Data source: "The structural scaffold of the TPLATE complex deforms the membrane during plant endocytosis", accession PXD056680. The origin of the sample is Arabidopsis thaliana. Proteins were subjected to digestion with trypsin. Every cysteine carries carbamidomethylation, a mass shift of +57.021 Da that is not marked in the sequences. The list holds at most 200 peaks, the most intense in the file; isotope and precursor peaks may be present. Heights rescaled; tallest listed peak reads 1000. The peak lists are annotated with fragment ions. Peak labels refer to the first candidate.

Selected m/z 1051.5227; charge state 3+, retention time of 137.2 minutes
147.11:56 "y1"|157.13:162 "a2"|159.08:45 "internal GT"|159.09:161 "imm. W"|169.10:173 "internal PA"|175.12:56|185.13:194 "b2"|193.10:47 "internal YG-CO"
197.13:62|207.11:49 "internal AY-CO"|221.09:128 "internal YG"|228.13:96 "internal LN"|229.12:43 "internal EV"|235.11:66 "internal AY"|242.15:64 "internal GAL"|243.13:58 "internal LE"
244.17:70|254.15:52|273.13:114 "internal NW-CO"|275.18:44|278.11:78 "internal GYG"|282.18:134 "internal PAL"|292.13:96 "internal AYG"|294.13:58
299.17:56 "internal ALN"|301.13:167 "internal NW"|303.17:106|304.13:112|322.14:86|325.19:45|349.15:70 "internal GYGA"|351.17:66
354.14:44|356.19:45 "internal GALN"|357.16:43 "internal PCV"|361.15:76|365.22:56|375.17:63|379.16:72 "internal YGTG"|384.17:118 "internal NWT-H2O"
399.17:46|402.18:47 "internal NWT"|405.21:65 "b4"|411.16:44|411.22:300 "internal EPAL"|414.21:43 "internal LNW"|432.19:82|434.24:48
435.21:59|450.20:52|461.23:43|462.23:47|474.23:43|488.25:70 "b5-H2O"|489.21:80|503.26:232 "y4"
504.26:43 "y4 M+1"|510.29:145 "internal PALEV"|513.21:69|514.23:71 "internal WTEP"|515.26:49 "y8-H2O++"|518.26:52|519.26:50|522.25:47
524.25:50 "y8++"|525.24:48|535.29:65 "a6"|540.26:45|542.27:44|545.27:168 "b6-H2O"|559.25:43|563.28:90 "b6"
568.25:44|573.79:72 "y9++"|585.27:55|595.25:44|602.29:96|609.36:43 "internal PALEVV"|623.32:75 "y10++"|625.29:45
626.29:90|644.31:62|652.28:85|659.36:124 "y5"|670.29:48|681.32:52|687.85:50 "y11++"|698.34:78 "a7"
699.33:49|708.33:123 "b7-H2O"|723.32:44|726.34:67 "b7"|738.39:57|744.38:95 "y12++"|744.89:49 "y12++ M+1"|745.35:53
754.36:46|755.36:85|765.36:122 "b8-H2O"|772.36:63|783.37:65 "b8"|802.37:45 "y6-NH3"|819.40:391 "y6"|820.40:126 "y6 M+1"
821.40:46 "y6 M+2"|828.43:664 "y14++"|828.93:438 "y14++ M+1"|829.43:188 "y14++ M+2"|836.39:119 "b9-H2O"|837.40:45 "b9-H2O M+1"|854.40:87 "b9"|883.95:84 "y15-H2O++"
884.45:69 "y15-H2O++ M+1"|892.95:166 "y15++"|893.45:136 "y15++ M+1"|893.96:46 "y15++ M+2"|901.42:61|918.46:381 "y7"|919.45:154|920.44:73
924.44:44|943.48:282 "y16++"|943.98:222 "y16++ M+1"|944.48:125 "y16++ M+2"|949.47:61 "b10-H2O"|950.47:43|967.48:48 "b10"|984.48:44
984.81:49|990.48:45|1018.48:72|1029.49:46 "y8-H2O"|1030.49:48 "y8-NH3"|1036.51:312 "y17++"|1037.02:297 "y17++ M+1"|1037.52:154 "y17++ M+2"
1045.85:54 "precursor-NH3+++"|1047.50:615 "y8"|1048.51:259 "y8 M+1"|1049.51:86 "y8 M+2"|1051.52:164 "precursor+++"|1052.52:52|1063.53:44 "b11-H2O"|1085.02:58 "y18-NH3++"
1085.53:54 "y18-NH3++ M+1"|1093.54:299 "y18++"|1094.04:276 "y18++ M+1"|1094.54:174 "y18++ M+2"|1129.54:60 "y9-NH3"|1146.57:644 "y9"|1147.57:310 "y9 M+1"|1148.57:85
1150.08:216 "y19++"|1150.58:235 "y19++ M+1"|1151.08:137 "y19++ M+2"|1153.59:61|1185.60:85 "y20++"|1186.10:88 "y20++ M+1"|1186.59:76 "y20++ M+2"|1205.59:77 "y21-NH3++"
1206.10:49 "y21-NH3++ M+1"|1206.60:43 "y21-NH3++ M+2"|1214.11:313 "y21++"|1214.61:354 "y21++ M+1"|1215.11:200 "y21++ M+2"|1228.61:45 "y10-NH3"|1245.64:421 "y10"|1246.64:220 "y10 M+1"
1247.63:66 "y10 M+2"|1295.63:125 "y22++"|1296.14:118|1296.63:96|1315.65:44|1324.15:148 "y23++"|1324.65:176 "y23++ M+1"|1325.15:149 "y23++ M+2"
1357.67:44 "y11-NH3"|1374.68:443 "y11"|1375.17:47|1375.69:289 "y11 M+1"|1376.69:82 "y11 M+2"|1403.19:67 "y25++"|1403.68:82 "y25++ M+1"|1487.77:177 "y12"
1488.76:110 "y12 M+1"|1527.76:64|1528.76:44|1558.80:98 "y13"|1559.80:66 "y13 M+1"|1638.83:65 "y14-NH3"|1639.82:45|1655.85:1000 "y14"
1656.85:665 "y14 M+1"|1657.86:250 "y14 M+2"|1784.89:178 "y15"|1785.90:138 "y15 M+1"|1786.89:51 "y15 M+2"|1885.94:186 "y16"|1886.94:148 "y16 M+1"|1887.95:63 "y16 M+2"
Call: LAYGTGYGALNWTEPALEVVEVCRPCVK
Confidence: 99%
Monoisotopic mass: 3151.5471 Da; Matched intensity: 83%; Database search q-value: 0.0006; Termini: one end was not made by the enzyme